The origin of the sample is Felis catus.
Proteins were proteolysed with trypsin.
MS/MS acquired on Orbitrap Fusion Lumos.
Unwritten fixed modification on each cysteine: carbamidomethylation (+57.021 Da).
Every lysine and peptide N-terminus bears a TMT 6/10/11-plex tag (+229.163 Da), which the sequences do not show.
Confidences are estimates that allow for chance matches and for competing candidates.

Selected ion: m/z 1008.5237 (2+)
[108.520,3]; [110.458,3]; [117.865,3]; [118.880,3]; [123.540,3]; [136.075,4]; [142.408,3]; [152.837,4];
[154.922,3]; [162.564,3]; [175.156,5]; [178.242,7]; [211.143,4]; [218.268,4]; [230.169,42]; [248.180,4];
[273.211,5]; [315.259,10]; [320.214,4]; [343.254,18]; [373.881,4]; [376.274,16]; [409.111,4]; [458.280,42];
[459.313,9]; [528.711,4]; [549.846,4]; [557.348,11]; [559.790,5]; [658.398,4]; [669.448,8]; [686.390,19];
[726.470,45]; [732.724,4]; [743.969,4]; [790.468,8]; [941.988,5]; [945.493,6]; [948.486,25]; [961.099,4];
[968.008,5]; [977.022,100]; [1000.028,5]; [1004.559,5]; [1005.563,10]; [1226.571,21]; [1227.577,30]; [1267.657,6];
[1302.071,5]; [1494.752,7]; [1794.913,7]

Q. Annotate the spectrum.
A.
376.274 y1 +K
790.468 y5
343.254 b1 +I
458.280 b2 +D
557.348 b3 +V
686.390 b4 +E
948.486 b6 +FD
1226.571 b8 +YD
459.313 y2-CH4SO
669.448 y4-CH4SO
726.470 y5-CH4SO
1004.559 y7-CH4SO
315.259 a1
658.398 a4
136.075 imm. Y
230.169 tag ion
1227.577 b8 isotope

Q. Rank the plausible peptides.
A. IDVEFDYDGPLM[Oxidation]K
P(correct): 0.99